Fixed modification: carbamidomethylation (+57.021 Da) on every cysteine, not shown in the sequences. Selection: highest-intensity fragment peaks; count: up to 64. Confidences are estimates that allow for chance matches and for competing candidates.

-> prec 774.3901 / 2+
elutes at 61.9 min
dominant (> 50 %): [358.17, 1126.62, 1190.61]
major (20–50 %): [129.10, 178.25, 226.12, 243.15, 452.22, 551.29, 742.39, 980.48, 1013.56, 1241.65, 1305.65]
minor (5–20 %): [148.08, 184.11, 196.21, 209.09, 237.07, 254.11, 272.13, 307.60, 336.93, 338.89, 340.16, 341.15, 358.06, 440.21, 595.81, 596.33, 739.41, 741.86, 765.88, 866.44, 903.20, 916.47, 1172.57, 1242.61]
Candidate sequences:
1. NKDPLNDTVVSAM(ox)K (fairly high, 90%)
PTMs: oxidation on M13 | Elemental formula: C64H110N18O24S | Theoretical neutral mass: 1546.7661 Da | Precursor mass error: -0.3 ppm | Explained intensity: 62% | Protein: Myosin-4 (unc-54, P02566) | Protein positions: 597-610
Fragment ions: y4 452.22; y5 551.29; y8 866.44; y9 980.48; y11 1190.61; y11²⁺ 595.81; y12 1305.65; b2 243.15; b3 358.17; y1-H2O 129.10; y11-CH4SO 1126.62; y12-CH4SO 1241.65; b2-NH3 226.12; b3-H2O 340.16; b3-NH3 341.15; precursor-NH3²⁺ 765.88

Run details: The sample was prepared from Caenorhabditis elegans. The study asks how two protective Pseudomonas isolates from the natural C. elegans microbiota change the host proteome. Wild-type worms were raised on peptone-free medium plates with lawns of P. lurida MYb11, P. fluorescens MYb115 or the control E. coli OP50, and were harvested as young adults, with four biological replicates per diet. Experimental condition: material: whole body; genotype: wild type; treatment: Pseudomonas lurida MYb11; time: 12 h post L4 (young adult); medium: peptone-free medium plates. The proteins were cleaved with trypsin. Instrument used: Orbitrap Fusion Lumos. Fragmentation used: HCD.